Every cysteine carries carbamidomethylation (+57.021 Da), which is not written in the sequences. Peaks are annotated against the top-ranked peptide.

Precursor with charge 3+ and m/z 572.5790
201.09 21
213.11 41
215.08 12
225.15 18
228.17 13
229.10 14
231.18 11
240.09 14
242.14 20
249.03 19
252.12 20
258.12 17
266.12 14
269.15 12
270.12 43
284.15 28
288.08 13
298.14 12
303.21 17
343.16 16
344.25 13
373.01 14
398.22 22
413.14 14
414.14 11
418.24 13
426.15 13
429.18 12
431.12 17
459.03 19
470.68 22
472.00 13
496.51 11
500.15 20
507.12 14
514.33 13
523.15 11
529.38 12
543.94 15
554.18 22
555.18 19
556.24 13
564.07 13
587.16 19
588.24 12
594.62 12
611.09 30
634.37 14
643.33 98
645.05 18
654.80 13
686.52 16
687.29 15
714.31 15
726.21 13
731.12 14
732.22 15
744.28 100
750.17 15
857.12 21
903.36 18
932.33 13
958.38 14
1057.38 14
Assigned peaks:
413.14  y3
500.15  y4
587.16  y5
750.17  y6
1057.38  y8
529.38  y8 2+
594.62  y9 2+
643.33  y10 2+
213.11  b2
431.12  b4
732.22  y6-H2O
Shortlist: {"IVMSPMCM(ox)YSSHEK": "probable", "IVMSPM(ox)CMYSSHEK": "unlikely"}
Localization is not certain.
Mods: oxidation on M8; Elemental formula: C71H114N18O23S4; Calculated mass: 1714.7187 Da; Precursor mass error: -2.1 ppm; Backbone bonds with an ion: 8 of 13; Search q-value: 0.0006; Protein match: NADPH dehydrogenase (namA, P54550); Taxon: Bacillus subtilis

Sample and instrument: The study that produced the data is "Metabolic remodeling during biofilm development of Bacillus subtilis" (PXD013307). Sample origin: Bacillus subtilis subsp. subtilis NCIB 3610 = ATCC 6051 = DSM 10. Recorded for this sample: strain: NCIB 3610; material: pellicle biofilm cells; time: 28 h. The peptides come from proteins digested with trypsin. The spectra were recorded with HCD fragmentation. The fragment scans are low resolution (about ±0.5 m/z).